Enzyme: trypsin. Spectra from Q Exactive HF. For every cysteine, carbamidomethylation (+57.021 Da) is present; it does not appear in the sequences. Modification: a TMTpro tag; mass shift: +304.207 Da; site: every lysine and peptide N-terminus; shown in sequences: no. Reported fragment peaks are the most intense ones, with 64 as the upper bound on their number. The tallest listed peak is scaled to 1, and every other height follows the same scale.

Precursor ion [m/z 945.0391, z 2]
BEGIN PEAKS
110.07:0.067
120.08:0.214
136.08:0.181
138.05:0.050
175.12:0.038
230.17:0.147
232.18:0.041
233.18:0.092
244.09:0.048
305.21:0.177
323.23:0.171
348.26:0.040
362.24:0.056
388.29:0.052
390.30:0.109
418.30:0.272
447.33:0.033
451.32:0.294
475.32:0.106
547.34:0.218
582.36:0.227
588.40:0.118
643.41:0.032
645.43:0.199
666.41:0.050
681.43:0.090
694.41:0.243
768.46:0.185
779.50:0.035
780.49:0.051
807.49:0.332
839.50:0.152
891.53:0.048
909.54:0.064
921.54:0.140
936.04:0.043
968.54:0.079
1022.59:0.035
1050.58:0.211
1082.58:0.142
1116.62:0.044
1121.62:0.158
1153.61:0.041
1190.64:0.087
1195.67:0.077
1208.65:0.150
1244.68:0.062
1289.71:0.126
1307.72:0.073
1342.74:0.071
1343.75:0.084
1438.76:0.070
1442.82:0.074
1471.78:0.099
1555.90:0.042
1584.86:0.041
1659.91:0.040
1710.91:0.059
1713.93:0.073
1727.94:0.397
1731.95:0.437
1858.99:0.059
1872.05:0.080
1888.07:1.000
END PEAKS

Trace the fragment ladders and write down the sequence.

The precursor appears at m/z 945.0391 with charge 2+; its neutral mass is 1888.064 Da.

Reading from the C-terminal end, the y series starts at water plus a proton (19.018):
y1 451.32: +432.30 = K(+304.21)
y2 582.36: +131.04 = M
y3 681.43: +99.07 = V
y4 768.46: +87.03 = S
y5 839.50: +71.04 = A
y6 968.54: +129.04 = E
y7 1082.58: +114.04 = N
y8 1195.67: +113.09 = L/I
y9 1342.74: +147.07 = F
y10 1471.78: +129.04 = E
What remains between the final y ion and the whole peptide (MH+)? 417.29 = L/I with the terminal +304.21

b ladder, starting at 1.007 for a proton, read from the N-terminus:
b1 418.30: +417.29 = L/I with the terminal +304.21
b2 547.34: +129.04 = E
b3 694.41: +147.07 = F
b4 807.49: +113.08 = L/I
b5 921.54: +114.05 = N
b6 1050.58: +129.04 = E
b7 1121.62: +71.04 = A
b8 1208.65: +87.03 = S
b9 1307.72: +99.07 = V
b10 1438.76: +131.04 = M
MH+ less water exceeds the last b ion by 432.30, corresponding to K(+304.21)

Peptide match IEFLNEASVMK; calc. mass 1888.063 Da. These steps cannot tell L from I.

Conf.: 0.99
Marked peaks: 451.32 (y1 +K), 582.36 (y2 +M), 681.43 (y3 +V), 768.46 (y4 +S), 839.50 (y5 +A), 968.54 (y6 +E), 1082.58 (y7 +N), 1195.67 (y8 +L), 1342.74 (y9 +F), 1471.78 (y10 +E), 418.30 (b1 +I), 547.34 (b2 +E), 694.41 (b3 +F), 807.49 (b4 +L), 921.54 (b5 +N), 1050.58 (b6 +E), 1121.62 (b7 +A), 1208.65 (b8 +S), 1307.72 (b9 +V), 1438.76 (b10 +M), 1190.64 (b8-H2O), 1289.71 (b9-H2O), 390.30 (a1), 666.41 (a3), 779.50 (a4), 1022.59 (a6), 936.04 (precursor-H2O 2+), 244.09 (int(NE)), 120.08 (imm. F), 305.21 (cleaved tag), 1343.75 (y9 13C)